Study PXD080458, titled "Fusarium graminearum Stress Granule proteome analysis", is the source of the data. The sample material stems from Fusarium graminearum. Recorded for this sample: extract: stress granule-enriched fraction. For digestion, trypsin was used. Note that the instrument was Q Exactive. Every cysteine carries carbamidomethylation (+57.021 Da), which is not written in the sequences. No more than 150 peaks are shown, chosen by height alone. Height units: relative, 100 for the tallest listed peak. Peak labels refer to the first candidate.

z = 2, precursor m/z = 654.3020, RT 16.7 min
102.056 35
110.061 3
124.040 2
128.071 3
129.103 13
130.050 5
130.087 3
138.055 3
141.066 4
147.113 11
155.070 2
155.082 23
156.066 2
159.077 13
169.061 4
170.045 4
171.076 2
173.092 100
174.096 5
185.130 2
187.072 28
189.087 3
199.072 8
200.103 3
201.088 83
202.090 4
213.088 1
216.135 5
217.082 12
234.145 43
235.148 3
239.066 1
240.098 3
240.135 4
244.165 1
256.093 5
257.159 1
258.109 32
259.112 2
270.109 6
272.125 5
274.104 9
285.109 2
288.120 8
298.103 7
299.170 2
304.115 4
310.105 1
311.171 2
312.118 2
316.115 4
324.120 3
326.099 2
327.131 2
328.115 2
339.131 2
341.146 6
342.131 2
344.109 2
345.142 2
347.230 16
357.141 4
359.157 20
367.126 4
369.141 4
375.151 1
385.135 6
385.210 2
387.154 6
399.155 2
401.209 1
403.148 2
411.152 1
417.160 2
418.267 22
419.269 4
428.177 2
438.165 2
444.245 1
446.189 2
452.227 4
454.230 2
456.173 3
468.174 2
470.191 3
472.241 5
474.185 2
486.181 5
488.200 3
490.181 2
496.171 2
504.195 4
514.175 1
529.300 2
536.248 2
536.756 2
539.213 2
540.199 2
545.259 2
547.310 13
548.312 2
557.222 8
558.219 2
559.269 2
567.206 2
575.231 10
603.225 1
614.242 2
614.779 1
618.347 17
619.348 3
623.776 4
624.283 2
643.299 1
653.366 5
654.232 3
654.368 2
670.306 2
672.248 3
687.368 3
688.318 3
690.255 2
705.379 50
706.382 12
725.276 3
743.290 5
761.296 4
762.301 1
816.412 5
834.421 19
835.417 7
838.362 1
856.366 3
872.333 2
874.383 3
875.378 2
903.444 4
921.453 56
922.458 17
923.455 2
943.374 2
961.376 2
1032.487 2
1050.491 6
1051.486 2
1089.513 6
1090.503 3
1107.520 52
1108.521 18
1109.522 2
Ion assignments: 147.113 (y1+ +K), 234.145 (y2+ +S), 347.230 (y3+ +I), 418.267 (y4+ +A), 547.310 (y5+ +E), 618.347 (y6+ +A), 705.379 (y7+ +S), 834.421 (y8+ +E), 921.453 (y9+ +S), 1050.491 (y10+ +E), 1107.520 (y11+ +G), 201.088 (b2+ +AE), 258.109 (b3+ +G), 387.154 (b4+ +E), 474.185 (b5+ +S), 603.225 (b6+ +E), 690.255 (b7+ +S), 761.296 (b8+ +A), 961.376 (b10+ +EA), 129.103 (y1-H2O+), 130.087 (y1-NH3+), 216.135 (y2-H2O+), 529.300 (y5-H2O+), 687.368 (y7-H2O+), 816.412 (y8-H2O+), 903.444 (y9-H2O+), 452.227 (y9-H2O++), 1032.487 (y10-H2O+), 1089.513 (y11-H2O+), 545.259 (y11-H2O++), 240.098 (b3-H2O+), 369.141 (b4-H2O+), 456.173 (b5-H2O+), 672.248 (b7-H2O+), 743.290 (b8-H2O+), 872.333 (b9-H2O+), 943.374 (b10-H2O+), 173.092 (a2+), 359.157 (a4+), 446.189 (a5+), 575.231 (a6+), 141.066 (internal SA-H2O), 159.077 (internal SA), 169.061 (internal EG-H2O), 185.130 (internal AI), 187.072 (internal EG), 189.087 (internal ES-CO), 199.072 (internal ES-H2O), 217.082 (internal ES), 256.093 (internal GES-H2O), 270.109 (internal ESA-H2O), 272.125 (internal AEA), 274.104 (internal GES), 288.120 (internal ESA), 298.103 (internal EGE-H2O), 304.115 (internal SES), 316.115 (internal EGE), 375.151 (internal SESA), 385.210 (internal AEAI), 403.148 (internal EGES), 417.160 (internal ESAE), 102.056 (imm(E)), 174.096 (a2+ iso1), 202.090 (b2+ iso1), 235.148 (y2+ iso1), 259.112 (b3+ iso1), 419.269 (y4+ iso1), 548.312 (y5+ iso1), 619.348 (y6+ iso1), 706.382 (y7+ iso1), 762.301 (b8+ iso1), 835.417 (y8+ iso1), 922.458 (y9+ iso1), 923.455 (y9+ iso2), 1051.486 (y10+ iso1), 1108.521 (y11+ iso1), 1109.522 (y11+ iso2)
Candidates, best first:
  AEGESESAEAISK, probability 0.99
Chemical formula: C52H86N14O25
Calculated mass: 1306.5889 Da
Mass error: +0.5 ppm
Bond coverage: 11 of 12
From protein: Prohibitin (FUG_LOCUS34979, A0A2H3FK45)
Position in protein: 216-228
Organism: Gibberella zeae
Observed mass: 1306.589 Da